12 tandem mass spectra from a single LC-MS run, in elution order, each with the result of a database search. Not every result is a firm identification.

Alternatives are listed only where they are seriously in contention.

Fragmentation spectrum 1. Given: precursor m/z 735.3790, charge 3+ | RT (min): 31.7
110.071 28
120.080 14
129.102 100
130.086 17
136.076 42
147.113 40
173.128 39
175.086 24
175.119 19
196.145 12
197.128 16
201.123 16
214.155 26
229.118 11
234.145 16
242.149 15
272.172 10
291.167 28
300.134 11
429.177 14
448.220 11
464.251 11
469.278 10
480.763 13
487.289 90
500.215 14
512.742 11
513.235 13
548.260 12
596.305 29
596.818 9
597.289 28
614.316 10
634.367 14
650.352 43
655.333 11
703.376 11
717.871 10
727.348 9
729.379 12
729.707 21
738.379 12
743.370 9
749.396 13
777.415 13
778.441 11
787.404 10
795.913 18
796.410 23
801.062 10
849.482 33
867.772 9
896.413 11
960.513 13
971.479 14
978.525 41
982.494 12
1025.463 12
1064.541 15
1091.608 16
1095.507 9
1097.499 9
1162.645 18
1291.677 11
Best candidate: QLKEDPW[Oxidation]EAIEAKYPVGSK
Certainty: 65%
Runners-up: QLKEDP[Oxidation]WEAIEAKYPVGSK (10%); another sequence or form (25%)
Peaks accounted for (top candidate):
y1-H2O+: 129.102
y5+: 487.289
y6+: 650.352
immonium Y: 136.076
y9+: 978.525
y1+: 147.113
y8+: 849.482
b5-H2O+: 596.305
y3+: 291.167
b5-NH3+: 597.289
a2+: 214.155
y14++ isotope: 796.410
precursor-NH3+++: 729.707
y14++: 795.913
y11+: 1162.645
y1-NH3+: 130.086
y2+: 234.145
int(PV): 197.128
y10+: 1091.608
b2+: 242.149
int(PW[Oxidation]E): 429.177
int(PW[Oxidation]EA): 500.215
b8-NH3++: 513.235
y9-H2O++: 480.763
y9-H2O+: 960.513
b8-NH3+: 1025.463
b9-H2O++: 548.260
precursor-H2O+++: 729.379
y13-H2O++: 738.379
b8-H2O++: 512.742
b7-H2O++: 448.220
y12+: 1291.677
int(PW[Oxidation]): 300.134
b7-NH3+: 896.413
y7+: 778.441
y5-H2O+: 469.278
y14-NH3++: 787.404
b5+: 614.316
b9-H2O+: 1095.507

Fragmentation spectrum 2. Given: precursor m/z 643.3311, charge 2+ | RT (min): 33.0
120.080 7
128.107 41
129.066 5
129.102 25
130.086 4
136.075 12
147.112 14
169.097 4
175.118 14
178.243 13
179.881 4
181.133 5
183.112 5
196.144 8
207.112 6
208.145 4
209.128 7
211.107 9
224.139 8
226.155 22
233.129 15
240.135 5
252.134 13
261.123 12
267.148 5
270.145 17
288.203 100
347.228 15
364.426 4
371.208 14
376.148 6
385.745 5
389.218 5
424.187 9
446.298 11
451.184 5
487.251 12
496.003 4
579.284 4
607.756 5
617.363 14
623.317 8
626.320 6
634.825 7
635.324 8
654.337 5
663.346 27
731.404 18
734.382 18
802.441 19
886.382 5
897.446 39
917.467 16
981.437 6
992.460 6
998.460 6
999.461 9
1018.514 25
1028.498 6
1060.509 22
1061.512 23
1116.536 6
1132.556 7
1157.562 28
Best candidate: no confident match

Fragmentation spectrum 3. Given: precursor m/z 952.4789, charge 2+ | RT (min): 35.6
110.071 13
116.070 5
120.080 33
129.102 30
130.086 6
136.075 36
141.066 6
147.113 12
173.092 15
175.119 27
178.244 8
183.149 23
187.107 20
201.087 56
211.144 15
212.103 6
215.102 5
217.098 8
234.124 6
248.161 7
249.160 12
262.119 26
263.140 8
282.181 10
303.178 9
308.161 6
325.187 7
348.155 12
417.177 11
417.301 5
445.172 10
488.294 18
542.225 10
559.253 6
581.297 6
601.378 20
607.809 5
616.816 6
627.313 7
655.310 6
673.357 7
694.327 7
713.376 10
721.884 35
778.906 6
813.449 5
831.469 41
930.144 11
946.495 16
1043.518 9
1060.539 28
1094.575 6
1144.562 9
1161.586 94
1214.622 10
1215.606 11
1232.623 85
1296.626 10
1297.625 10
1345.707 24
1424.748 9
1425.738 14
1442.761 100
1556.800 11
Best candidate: GE[Methyl]FNPLATNDTELGKQR
Certainty: 90%
Modified residues: methylation on E2
Explained intensity: 77%
Peaks accounted for:
y13+: 1442.761
y10+: 1161.586
y11+: 1232.623
b2+: 201.087
y7+: 831.469
y13++: 721.884
immonium F: 120.080
y9+: 1060.539
y1+: 175.119
int(FN): 262.119
y12+: 1345.707
int(PL-CO): 183.149
y5+: 601.378
y4+: 488.294
y8+: 946.495
a2+: 173.092
int(PL): 211.144
y13-NH3+: 1425.738
b3+: 348.155
y11-NH3+: 1215.606
y14+: 1556.800
y11-H2O+: 1214.622
y13-NH3++: 713.376
b5-NH3+: 542.225
b4-NH3+: 445.172
int(PLA): 282.181
y9-NH3+: 1043.518
y10-NH3+: 1144.562
y13-H2O+: 1424.748
y2+: 303.178
int(NPL): 325.187
y12++: 673.357
b6-NH3+: 655.310
y10++: 581.297
y14++: 778.906
y11++: 616.816
b5+: 559.253
int(NP): 212.103
int(FN-CO): 234.124
y11-H2O++: 607.809

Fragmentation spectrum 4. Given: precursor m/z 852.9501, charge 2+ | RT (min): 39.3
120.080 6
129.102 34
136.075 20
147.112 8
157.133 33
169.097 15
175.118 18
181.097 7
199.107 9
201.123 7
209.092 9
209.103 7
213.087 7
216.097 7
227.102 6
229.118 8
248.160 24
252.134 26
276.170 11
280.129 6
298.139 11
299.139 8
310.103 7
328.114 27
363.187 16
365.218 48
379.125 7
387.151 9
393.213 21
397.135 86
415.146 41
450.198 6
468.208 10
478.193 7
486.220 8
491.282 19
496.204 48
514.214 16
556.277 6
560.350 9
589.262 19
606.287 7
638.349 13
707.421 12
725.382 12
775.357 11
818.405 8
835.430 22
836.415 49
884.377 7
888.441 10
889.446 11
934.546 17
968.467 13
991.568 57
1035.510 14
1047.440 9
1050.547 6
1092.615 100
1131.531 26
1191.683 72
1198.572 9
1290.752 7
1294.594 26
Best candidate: [Delta:H(2)C(2)]-EGDSVVTGGGIFGTVKR
Certainty: 85%
Runners-up: another sequence or form (15%)
Modified residues: an acetaldehyde adduct on the N-terminus
Explained intensity: 46%
Protein: Sec translocon accessory complex subunit YajC (yajC, A0A1P8JK14)
Location: 56-72
Peaks accounted for:
y11+: 1092.615
b4-H2O+: 397.135
y12+: 1191.683
y10+: 991.568
b5-H2O+: 496.204
b4+: 415.146
b3+: 328.114
y1+: 175.118
y9+: 934.546
b5+: 514.214
y6+: 707.421
y5+: 560.350
a4+: 387.151
a5+: 486.220
y13+: 1290.752
b3-H2O+: 310.103
int(TGG): 216.097
int(VT): 201.123
b2+: 213.087
immonium F: 120.080

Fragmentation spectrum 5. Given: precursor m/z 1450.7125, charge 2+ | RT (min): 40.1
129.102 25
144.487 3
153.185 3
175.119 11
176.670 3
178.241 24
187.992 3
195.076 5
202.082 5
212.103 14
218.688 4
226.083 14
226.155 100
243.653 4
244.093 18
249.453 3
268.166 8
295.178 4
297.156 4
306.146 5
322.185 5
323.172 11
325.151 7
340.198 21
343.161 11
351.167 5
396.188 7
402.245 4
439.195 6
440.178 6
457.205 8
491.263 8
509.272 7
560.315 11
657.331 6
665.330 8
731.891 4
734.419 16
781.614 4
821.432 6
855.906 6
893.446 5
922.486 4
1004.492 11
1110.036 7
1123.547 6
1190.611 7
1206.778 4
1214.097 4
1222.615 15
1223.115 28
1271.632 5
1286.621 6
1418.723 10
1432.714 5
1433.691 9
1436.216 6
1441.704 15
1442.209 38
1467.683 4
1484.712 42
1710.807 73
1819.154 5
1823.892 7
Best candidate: [Acetyl]-SNVNPKPNPSLPEPTYSNTFNGTGGIR
Certainty: 65%
Runners-up: another sequence or form (35%)
Peaks accounted for:
int(PK): 226.155
y16+: 1710.807
y14+: 1484.712
precursor-NH3++: 1442.209
y23++ isotope: 1223.115
int(NPK): 340.198
b2+: 244.093
y23++: 1222.615
precursor-H2O++: 1441.704
b2-H2O+: 226.083
int(NP): 212.103
y19++: 1004.492
y1+: 175.119
b3+: 343.161
y6+: 560.315
b4+: 457.205
b6-NH3+: 665.330
y17+: 1823.892
int(PNPSL): 509.272
int(PNPS): 396.188
b11+: 1190.611
b3-H2O+: 325.151
y21++: 1110.036
y16++: 855.906
y11+: 1123.547
y7-NH3+: 657.331
y12+: 1286.621
b4-H2O+: 439.195
y8+: 821.432
b4-NH3+: 440.178
int(SN): 202.082
b8+: 893.446
y14-NH3+: 1467.683
y23-NH3++: 1214.097
y4+: 402.245

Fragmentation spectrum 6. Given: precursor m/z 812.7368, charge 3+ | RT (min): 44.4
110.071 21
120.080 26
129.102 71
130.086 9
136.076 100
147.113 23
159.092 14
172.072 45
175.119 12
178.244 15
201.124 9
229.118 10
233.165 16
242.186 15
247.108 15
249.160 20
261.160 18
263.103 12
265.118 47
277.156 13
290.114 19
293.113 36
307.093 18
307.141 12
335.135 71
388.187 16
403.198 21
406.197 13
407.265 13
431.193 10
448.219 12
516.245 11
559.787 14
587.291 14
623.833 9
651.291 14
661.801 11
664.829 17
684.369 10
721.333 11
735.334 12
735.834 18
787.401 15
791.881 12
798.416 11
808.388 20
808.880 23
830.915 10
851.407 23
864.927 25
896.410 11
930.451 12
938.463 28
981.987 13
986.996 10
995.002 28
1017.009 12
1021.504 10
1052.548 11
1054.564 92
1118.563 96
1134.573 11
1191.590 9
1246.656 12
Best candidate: GNYLLFLTADHGAAH[Carbamidomethyl]NYNFLK
Certainty: 35%
Runners-up: another sequence or form (65%)
Peaks accounted for:
immonium Y: 136.076
y1-H2O+: 129.102
b3+: 335.135
b2+: 172.072
y16++: 938.463
y17++: 995.002
immonium F: 120.080
y15++: 864.927
y1+: 147.113
immonium H: 110.071
y14++: 808.388
y4++: 261.160
y11++: 664.829
y2-H2O+: 242.186
y3+: 407.265
a3+: 307.141
b4+: 448.219
y6+: 798.416
y9+: 1134.573
b4-NH3+: 431.193
y5+: 684.369
y1-NH3+: 130.086
y10+: 1191.590

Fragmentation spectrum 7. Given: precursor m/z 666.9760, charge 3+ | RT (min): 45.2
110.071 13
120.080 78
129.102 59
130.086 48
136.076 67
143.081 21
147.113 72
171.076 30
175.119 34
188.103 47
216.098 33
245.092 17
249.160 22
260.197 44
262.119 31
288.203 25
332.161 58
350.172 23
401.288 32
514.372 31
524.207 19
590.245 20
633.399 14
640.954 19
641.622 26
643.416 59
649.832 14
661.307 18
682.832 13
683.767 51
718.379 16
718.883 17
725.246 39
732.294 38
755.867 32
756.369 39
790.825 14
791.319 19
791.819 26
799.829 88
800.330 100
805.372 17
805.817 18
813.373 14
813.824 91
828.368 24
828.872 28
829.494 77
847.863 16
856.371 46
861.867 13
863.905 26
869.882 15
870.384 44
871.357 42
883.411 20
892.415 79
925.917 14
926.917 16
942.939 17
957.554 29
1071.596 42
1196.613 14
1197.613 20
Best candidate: NTGTDFTVNSYGAPYILK with a calcium ion in place of two protons (+37.947 Da); the site is not settled
Certainty: 40%
Runners-up: another sequence or form (60%)
Peaks accounted for:
y16++: 892.415
immonium F: 120.080
y1+: 147.113
immonium Y: 136.076
y1-H2O+: 129.102
int(APY): 332.161
y1-NH3+: 130.086
a2+: 188.103
y2+: 260.197
b2+: 216.098
y15++: 863.905
y16-H2O++: 883.411
precursor-NH3+++: 661.307
y17++: 942.939
y14++: 813.373
y5+: 633.399

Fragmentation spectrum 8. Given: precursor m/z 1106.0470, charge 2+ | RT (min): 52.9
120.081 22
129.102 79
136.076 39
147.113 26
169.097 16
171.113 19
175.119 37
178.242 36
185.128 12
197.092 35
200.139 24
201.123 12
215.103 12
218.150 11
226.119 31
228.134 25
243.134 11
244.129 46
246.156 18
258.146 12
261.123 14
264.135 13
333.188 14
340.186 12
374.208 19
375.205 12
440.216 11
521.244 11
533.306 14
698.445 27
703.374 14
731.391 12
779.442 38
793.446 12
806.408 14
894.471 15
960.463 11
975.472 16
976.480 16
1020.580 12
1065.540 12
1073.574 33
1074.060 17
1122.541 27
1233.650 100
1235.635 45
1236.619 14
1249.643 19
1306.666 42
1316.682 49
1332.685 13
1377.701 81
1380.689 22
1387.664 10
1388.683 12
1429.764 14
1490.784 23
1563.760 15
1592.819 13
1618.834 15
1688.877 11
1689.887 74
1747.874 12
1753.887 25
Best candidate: KDGYEQIAALFE[Methyl]ETAINER
Certainty: 45%
Runners-up: KDGYEQIAALFEE[Methyl]TAINER (45%)
Peaks accounted for (top candidate):
y12+: 1377.701
b2+: 244.129
y10+: 1235.635
y11+: 1306.666
immonium Y: 136.076
y1+: 175.119
b2-H2O+: 226.119
y9+: 1122.541
y13+: 1490.784
immonium F: 120.081
y8+: 975.472
b9+: 976.480
y14+: 1618.834
b11+: 1236.619
y6+: 703.374
y15+: 1747.874

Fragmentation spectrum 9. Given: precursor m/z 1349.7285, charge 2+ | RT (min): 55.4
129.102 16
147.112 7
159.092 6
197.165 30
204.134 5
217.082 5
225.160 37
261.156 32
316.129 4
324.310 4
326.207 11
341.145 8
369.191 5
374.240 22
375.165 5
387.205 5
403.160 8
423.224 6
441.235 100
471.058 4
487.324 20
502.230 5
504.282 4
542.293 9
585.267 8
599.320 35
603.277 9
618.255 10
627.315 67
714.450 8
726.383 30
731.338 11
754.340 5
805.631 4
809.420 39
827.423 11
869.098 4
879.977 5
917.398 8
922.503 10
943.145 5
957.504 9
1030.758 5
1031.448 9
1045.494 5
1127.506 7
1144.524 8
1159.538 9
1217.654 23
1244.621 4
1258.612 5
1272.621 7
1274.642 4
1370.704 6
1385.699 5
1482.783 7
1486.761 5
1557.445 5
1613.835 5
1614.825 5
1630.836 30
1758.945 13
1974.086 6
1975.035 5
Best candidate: [Delta:H(2)C(2)]-VVTDWVTIKPNTTPENYNILIGGK
Certainty: 90%
Modified residues: an acetaldehyde adduct on the N-terminus
Explained intensity: 77%
Peaks accounted for:
b4+: 441.235
b5+: 627.315
b7-H2O+: 809.420
b2+: 225.160
a5+: 599.320
y3+: 261.156
a2+: 197.165
b6+: 726.383
y15+: 1630.836
y11+: 1217.654
y4+: 374.240
y5+: 487.324
y1-H2O+: 129.102
y16+: 1758.945
b7+: 827.423
b3+: 326.207
int(PENYNI): 731.338
int(PENYN): 618.255
b8-H2O+: 922.503
int(TDW): 403.160
int(PEN): 341.145
y7+: 714.450
y1+: 147.112
b4-H2O+: 423.224
immonium W: 159.092
int(WVT): 387.205
y2+: 204.134
y16++: 879.977
int(WVT-H2O): 369.191
int(VTDW): 502.230
int(TD): 217.082
int(YNIL): 504.282

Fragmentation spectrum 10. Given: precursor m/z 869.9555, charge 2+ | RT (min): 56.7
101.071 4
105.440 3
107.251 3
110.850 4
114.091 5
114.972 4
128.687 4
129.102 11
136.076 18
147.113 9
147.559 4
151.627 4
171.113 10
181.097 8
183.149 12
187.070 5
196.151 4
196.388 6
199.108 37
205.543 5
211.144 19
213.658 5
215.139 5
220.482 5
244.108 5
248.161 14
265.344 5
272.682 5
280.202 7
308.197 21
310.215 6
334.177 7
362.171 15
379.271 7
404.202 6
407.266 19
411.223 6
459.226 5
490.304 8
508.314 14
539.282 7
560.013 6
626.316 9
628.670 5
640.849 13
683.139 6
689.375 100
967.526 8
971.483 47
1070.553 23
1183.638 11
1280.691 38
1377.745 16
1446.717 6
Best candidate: [Acetyl]-VGYPPLVTPFSQYTK
Certainty: 85%
Runners-up: another sequence or form (15%)
Modified residues: acetylation on the N-terminus
Explained intensity: 79%
Peaks accounted for:
y12++: 689.375
y8+: 971.483
y11+: 1280.691
b2+: 199.108
y9+: 1070.553
int(PPL): 308.197
int(PPLV): 407.266
int(PL): 211.144
immonium Y: 136.076
y12+: 1377.745
b3+: 362.171
y2+: 248.161
int(PPLVT): 508.314
y11++: 640.849
int(PL-CO): 183.149
y10+: 1183.638
y1-H2O+: 129.102
a2+: 171.113
y5+: 626.316
y1+: 147.113
b2-H2O+: 181.097
a3+: 334.177
y4+: 539.282
int(PLV): 310.215
y3+: 411.223
b4+: 459.226
a1+: 114.091
immonium Q: 101.071

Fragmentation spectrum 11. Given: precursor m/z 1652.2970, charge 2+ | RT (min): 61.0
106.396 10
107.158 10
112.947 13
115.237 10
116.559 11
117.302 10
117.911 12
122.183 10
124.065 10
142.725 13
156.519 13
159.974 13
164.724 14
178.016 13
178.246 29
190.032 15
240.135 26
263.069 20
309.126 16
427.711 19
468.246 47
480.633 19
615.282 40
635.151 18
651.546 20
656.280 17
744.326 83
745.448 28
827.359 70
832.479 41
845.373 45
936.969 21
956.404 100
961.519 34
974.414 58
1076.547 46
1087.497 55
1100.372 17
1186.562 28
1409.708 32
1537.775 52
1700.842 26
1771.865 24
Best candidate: [Delta:H(2)C(2)]-GGVLDM[Oxidation]ETEIVSSATAYGAGYIDESLKDLEK
Certainty: 90%
Modified residues: an acetaldehyde adduct on the N-terminus and oxidation on M6
Explained intensity: 73%
Protein: Formate acetyltransferase (pflB, A0A2D3LN74)
Location: 62-92
Peaks accounted for:
b9-H2O+: 956.404
b7+: 744.326
b8-H2O+: 827.359
b9+: 974.414
b10+: 1087.497
y14+: 1537.775
b5+: 468.246
y9+: 1076.547
b8+: 845.373
y7+: 832.479
b6+: 615.282
y8+: 961.519
y12+: 1409.708
y6+: 745.448
b11+: 1186.562
y15+: 1700.842
b3+: 240.135
y16+: 1771.865
y17++: 936.969
int(DM[Oxidation]): 263.069

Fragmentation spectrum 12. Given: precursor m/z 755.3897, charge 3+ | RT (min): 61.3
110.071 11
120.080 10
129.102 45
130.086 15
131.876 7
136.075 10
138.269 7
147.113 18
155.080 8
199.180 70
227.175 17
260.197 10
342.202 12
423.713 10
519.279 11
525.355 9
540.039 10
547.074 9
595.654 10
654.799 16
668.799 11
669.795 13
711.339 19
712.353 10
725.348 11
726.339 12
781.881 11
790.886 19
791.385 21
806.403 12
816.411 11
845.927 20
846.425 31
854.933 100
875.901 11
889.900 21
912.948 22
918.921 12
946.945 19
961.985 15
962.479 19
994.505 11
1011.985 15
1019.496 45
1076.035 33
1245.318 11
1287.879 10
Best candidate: ILDVDPFQVLDQEGVGQLIK with a potassium ion in place of a proton (+37.956 Da) (unlocalised)
Certainty: 40%
Runners-up: another sequence or form (60%)
Peaks accounted for:
y15++: 854.933
a2+: 199.180
y1-H2O+: 129.102
y18++: 1019.496
y19++: 1076.035
y15-NH3++: 846.425
y15-H2O++: 845.927
y17++ isotope: 962.479
y1+: 147.113
b2+: 227.175
y1-NH3+: 130.086
y17++: 961.985
b3+: 342.202
y14++: 806.403
y2+: 260.197
immonium F: 120.080

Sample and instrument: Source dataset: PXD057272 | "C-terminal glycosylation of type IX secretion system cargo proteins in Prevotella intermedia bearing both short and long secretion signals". The sample was obtained from Prevotella intermedia ATCC 25611 = DSM 20706. Conditions of this sample: strain: ATCC 25611; medium: brain-heart infusion and tryptic soy broth with hemin, vitamin K and cysteine; time: 24 h growth. Peptides were generated by digestion with trypsin. Instrument | Orbitrap Fusion Lumos.